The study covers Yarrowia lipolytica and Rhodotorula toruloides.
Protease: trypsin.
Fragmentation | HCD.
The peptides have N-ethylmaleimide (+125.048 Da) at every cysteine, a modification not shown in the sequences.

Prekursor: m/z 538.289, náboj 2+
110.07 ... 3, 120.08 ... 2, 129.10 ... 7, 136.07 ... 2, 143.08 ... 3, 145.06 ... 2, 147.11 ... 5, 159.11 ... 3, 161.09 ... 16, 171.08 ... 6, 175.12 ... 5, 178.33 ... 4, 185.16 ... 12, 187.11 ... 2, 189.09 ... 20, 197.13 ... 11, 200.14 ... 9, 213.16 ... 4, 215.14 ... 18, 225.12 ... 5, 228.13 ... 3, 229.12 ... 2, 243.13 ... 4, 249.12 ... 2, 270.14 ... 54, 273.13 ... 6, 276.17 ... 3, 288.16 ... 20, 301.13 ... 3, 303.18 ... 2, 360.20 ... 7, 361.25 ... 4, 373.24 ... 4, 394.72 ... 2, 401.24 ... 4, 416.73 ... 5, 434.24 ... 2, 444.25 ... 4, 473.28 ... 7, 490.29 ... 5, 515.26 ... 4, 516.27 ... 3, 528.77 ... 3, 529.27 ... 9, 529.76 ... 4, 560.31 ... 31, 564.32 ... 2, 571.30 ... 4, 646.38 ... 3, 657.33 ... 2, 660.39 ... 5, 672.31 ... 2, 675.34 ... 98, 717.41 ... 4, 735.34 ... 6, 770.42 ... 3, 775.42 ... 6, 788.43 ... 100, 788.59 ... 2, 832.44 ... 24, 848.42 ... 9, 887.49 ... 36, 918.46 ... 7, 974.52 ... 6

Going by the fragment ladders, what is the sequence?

The precursor, m/z 538.289 with charge state 2+, has neutral mass 1074.563 Da.

From the C-terminus, the y series, with water plus one proton (19.018) as its origin:
y1 175.12: +156.10 = R
y3 360.20: +185.08 = a gap consistent with A + N, or G + Q
y4 473.28: +113.08 = L/I
y5 560.31: +87.03 = S
y6 675.34: +115.03 = D
y7 788.43: +113.09 = L/I
y8 887.49: +99.06 = V
y9 974.52: +87.03 = S
Last y -> MH+ (whole peptide): 101.05 = T

b ladder as read from the N-terminus, with a proton (1.007) as the base:
b2 189.09: +188.08 = a gap consistent with S + T
b3 288.16: +99.07 = V
b4 401.24: +113.08 = L/I
b5 516.27: +115.03 = D

From these steps alone: TSVLDSL[gap 185.08]R. I and L are not distinguished.

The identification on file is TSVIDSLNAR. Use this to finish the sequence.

The gap of 185.08 is NA, calculated 185.080.
Peptide mass: 1074.567 Da (calculated).

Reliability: 99%
Identified fragments:
- 175.12: y1 +R
- 360.20: y3 +NA
- 473.28: y4 +L
- 560.31: y5 +S
- 675.34: y6 +D
- 788.43: y7 +I
- 394.72: y7++
- 887.49: y8 +V
- 444.25: y8++
- 974.52: y9 +S
- 189.09: b2 +TS
- 288.16: b3 +V
- 401.24: b4 +I
- 516.27: b5 +D
- 657.33: y6-H2O
- 770.42: y7-H2O
- 171.08: b2-H2O
- 270.14: b3-H2O
- 161.09: a2
- 373.24: a4
- 159.11: int(SV-CO)
- 185.16: int(VI-CO)
- 187.11: int(SV)
- 200.14: int(LN-CO)
- 213.16: int(VI)
- 228.13: int(LN)
- 229.12: int(ID)